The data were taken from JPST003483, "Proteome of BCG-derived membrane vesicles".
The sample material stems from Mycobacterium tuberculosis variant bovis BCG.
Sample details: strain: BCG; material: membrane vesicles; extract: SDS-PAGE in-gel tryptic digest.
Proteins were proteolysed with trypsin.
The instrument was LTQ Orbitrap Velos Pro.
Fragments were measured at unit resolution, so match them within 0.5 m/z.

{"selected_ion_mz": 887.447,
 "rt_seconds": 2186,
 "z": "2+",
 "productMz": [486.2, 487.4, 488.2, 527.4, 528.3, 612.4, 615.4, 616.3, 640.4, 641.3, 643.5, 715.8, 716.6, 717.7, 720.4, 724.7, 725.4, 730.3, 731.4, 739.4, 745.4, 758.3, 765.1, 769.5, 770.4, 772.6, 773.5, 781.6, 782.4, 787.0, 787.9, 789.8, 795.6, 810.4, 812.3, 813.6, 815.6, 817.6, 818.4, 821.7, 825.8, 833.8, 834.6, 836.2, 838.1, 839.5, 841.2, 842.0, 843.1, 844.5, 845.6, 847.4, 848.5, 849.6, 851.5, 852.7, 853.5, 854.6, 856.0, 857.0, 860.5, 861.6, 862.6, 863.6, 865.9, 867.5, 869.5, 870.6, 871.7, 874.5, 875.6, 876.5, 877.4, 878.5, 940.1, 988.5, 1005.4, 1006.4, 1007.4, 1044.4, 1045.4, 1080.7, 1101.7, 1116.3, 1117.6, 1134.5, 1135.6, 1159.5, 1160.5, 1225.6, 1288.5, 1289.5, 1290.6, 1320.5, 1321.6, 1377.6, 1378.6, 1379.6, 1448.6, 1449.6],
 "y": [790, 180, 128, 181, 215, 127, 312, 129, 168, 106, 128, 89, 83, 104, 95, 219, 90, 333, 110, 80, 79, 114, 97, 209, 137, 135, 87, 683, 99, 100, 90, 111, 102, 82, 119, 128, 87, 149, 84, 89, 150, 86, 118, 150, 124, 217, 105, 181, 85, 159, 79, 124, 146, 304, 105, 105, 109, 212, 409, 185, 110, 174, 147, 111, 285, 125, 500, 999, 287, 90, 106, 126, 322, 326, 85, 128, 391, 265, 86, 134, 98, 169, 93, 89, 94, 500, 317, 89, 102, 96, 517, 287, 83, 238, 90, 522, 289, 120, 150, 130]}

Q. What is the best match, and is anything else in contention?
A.
- VLLAGWEQFDEPVDR | 99%

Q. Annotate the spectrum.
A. 486.2 [y4]; 487.4 [y4 13C]; 615.4 [y5]; 616.3 [y5 13C]; 640.4 [b6]; 730.3 [y6]; 731.4 [y6 13C]; 769.5 [b7]; 781.6 [y13^2+]; 838.1 [y14^2+]; 877.4 [y7]; 878.5 [prec-H2O^2+]; 988.5 [y8-NH3]; 1005.4 [y8]; 1006.4 [y8 13C]; 1044.4 [b9]; 1045.4 [b9 13C]; 1134.5 [y9]; 1135.6 [y9 13C]; 1159.5 [b10]; 1288.5 [b11]; 1289.5 [b11 13C]; 1320.5 [y10]; 1321.6 [y10 13C]; 1377.6 [y11]; 1378.6 [y11 13C]; 1448.6 [y12]; 1449.6 [y12 13C]

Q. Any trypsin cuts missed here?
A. Count: 0.

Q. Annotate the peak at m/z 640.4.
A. The m/z 640.4 peak is b6, meaning the first 6 residues (VLLAGW), charge 1+.

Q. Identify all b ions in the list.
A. b6, b7, b9, b10 and b11.